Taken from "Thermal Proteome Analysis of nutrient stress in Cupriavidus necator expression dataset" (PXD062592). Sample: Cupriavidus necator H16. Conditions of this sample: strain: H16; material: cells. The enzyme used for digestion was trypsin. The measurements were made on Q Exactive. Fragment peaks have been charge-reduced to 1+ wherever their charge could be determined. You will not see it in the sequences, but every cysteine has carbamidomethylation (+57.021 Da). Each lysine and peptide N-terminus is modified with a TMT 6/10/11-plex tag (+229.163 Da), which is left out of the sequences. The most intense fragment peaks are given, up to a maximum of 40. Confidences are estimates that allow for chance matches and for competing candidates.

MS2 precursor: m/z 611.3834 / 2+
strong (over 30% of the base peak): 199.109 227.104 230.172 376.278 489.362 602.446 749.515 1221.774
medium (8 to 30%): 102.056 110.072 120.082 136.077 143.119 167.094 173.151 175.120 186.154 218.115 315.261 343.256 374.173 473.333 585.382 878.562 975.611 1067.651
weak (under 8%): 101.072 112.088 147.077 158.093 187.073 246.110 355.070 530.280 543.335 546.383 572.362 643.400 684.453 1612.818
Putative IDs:
#1 IAEFGVK (50%)
#2 LEAVGFK (35%)
Peak labels under the best match:
102.056 → immonium E
120.082 → immonium F
230.172 → intact tag
315.261 → a1
343.256 → b1
376.278 → y1
543.335 → b3